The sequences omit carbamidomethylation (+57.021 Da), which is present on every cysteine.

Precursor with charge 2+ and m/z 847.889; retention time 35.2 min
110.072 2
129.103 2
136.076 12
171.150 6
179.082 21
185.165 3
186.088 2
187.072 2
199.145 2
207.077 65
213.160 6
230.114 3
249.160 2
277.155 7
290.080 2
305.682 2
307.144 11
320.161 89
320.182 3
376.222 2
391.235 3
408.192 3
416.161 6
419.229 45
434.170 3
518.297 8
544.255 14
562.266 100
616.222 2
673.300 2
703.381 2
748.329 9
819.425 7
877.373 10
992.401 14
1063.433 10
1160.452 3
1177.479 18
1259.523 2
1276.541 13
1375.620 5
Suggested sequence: (carb)-YLVVNADEGEPGTCK (fairly high, 90%)
Modified residues: carbamylation on the N-terminus; Matched intensity: 93%; Bonds covered: 11 of 14; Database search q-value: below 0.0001; Protein: NADH dehydrogenase [ubiquinone] flavoprotein 1, mitochondrial (Ndufv1, Q91YT0); Position in protein: 112-126; Taxon: Mus musculus; Measured neutral mass: 1693.763 Da
Marked peaks: 307.144 y2, 408.192 y3, 562.266 y5, 748.329 y7, 877.373 y8, 992.401 y9, 1063.433 y10, 1177.479 y11, 1276.541 y12, 1375.620 y13, 207.077 b1, 320.161 b2, 419.229 b3, 518.297 b4, 703.381 b6, 129.103 y1-H2O, 544.255 y5-H2O, 673.300 y6-H2O, 1160.452 y11-NH3, 1259.523 y12-NH3, 179.082 a1, 391.235 a3, 171.150 internal VV-CO, 185.165 internal LV-CO, 186.088 internal NA, 187.072 internal AD, 199.145 internal VV, 213.160 internal LV, 416.161 internal PGTC, 136.076 imm Y

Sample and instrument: The sample originates from Mus musculus. Conditions of this sample: strain: NIH3T3; material: cell lysate; extract: biotinylated 20(S)-hydroxycholesterol probe pulldown. Proteins were digested with trypsin. Fragmentation by HCD.